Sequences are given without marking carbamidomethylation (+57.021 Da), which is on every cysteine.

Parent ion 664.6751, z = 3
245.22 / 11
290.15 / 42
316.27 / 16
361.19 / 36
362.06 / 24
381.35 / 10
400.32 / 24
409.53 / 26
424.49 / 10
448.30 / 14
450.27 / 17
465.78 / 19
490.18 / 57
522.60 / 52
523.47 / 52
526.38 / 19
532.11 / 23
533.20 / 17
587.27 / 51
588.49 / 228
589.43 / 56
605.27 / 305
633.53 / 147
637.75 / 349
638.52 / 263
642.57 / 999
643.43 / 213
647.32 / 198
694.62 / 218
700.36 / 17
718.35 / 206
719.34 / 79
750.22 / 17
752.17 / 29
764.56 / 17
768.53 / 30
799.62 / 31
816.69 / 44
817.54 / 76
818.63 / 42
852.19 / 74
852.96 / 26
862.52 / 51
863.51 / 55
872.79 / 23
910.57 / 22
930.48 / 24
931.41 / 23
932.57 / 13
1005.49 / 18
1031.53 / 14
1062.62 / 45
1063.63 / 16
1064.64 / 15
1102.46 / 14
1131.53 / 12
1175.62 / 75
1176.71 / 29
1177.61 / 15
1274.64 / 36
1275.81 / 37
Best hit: MIDFQQVSLLVLDEADR
Estimated confidence: very high
PTMs: none; Order not shown by the fragments: M1-V7, S8-L9, D16-R17
Peak labels: {"y2": 290.15, "y3": 361.19, "y4": 490.18, "y5-H2O": 587.27, "b10^2+": 588.49, "y5": 605.27, "b11^2+": 637.75, "b12^2+": 694.62, "y6": 718.35, "y6 isotope": 719.34, "b15^2+": 852.19, "b7": 862.52, "y8": 930.48, "b9": 1062.62, "b9 isotope": 1063.63, "b10": 1175.62, "b10 isotope": 1176.71, "b11": 1274.64}

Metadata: Source organism: Arabidopsis thaliana. Protein cleavage by trypsin. The instrument used was LTQ Orbitrap Velos. Fragments were measured at unit resolution, so match them within 0.5 m/z.